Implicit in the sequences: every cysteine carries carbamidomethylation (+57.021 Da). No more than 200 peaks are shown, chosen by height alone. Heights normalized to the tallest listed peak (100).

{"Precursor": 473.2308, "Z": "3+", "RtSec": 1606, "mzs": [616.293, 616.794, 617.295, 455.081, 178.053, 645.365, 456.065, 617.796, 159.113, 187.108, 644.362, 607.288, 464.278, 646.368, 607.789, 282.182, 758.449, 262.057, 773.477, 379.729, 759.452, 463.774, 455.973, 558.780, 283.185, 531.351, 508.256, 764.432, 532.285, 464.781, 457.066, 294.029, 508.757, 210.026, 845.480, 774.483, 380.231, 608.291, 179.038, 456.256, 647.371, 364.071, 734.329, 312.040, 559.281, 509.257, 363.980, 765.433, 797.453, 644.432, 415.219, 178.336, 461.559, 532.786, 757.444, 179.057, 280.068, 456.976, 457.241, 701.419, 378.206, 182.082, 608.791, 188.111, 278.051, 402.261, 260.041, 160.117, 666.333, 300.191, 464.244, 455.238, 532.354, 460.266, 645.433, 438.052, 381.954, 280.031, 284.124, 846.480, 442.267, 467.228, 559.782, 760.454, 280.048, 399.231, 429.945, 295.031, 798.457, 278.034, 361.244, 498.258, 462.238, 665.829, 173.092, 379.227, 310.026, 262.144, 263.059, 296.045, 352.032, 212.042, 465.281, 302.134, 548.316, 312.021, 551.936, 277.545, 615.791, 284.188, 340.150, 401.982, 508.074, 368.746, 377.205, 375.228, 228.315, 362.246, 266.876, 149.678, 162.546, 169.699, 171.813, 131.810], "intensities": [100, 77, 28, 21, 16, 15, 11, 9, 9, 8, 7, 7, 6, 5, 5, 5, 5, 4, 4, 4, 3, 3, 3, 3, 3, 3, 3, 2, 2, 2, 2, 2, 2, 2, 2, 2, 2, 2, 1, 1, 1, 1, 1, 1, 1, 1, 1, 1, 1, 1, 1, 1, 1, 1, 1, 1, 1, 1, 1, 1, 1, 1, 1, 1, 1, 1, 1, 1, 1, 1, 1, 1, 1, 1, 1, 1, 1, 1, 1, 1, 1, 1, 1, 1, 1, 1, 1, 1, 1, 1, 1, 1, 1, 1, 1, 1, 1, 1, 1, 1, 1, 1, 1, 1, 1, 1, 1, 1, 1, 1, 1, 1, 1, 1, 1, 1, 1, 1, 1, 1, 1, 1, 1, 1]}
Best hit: SVDTPAIFMDHGK - 90%
Elemental formula: C62H96N16O20S
Calculated monoisotopic mass: 1416.6708 Da
Bonds covered: 5 of 12
Neutral mass: 1416.671 Da
Order taken from the database: P5-I7, F8-K13
Peak identities: y6+ = 734.329; y9++ = 508.256; y10++ = 558.780; y11++ = 616.293; y12++ = 665.829; b2+ = 187.108; b3+ = 302.134; y11-H2O++ = 607.288; b3-H2O+ = 284.124; a2+ = 159.113; precursor-H2O+++ = 467.228; int(PAI) = 282.182; a2+ isotope = 160.117; b2+ isotope = 188.111; y9++ isotope = 508.757; y9++ 2nd isotope = 509.257; y10++ isotope = 559.281; y10++ 2nd isotope = 559.782; y11-H2O++ isotope = 607.789; y11-H2O++ 2nd isotope = 608.291; y11-H2O++ 3rd isotope = 608.791; y11++ isotope = 616.794; y11++ 2nd isotope = 617.295; y11++ 3rd isotope = 617.796; y12++ isotope = 666.333

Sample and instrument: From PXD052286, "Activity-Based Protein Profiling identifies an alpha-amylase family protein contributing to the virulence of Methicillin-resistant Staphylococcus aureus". Sample from Staphylococcus aureus. Experimental condition: strain: USA300 JE2; material: cells; medium: tryptic soy agar with 100 mM MgCl2; time: 24 h growth; extract: streptavidin enrichment of probe-labelled proteins. Protease for the digest: trypsin. Mass spectrometer: LTQ Orbitrap. Fragmentation method: CID.